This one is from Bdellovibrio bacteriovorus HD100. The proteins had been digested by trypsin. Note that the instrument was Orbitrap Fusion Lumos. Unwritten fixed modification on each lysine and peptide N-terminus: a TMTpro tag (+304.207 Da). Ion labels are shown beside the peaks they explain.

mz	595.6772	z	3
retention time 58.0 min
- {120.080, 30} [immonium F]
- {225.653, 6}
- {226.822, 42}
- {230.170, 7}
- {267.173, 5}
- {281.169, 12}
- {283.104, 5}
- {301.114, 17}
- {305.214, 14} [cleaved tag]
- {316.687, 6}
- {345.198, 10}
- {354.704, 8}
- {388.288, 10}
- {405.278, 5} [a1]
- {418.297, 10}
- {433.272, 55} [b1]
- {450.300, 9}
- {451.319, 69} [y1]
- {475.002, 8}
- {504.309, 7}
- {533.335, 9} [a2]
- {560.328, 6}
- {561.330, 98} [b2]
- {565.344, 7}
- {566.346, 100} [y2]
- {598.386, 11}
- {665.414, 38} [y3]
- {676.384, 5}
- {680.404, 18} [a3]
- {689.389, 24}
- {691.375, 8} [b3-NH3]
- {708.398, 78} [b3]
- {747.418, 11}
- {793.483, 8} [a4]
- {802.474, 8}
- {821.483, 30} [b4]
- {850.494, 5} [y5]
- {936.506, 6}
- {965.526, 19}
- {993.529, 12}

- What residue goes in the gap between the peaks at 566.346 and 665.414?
  Spacing 99.068 -> valine (V), residue mass 99.068.

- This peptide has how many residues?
  It has 10 residues.

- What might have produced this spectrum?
  QQFLNGQVDK
Certainty: 0.99
Also possible: none in contention